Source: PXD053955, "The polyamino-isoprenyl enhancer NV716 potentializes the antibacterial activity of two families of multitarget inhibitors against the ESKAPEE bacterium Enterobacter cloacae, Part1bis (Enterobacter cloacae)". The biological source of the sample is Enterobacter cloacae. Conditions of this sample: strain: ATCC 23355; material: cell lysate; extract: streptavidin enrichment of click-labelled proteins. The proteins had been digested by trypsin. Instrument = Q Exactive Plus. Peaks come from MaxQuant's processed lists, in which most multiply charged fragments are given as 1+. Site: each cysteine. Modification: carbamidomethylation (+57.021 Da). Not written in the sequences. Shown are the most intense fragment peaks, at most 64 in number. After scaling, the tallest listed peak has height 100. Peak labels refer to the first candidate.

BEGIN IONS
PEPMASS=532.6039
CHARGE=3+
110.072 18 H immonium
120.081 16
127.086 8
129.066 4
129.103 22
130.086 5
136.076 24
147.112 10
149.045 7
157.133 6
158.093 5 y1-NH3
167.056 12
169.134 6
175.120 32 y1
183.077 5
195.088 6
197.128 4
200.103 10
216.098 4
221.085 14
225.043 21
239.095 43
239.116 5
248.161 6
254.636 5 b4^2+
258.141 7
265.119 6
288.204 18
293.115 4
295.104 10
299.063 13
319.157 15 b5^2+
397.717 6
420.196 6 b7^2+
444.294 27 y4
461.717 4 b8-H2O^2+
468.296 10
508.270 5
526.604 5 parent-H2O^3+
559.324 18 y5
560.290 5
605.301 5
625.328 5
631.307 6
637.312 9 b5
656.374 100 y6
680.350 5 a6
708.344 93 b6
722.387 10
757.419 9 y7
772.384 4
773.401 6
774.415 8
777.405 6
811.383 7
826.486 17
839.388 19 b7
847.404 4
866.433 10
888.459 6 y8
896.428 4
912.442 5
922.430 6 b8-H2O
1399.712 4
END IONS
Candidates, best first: {"VRHDEAMTPDAVVR": "confident"}
Mods: none
Formula: C66H110N22O22S
Calculated monoisotopic mass: 1594.7886 Da
Explained intensity: 48%
Bonds covered: 8 of 13
Organism: Enterobacter cloacae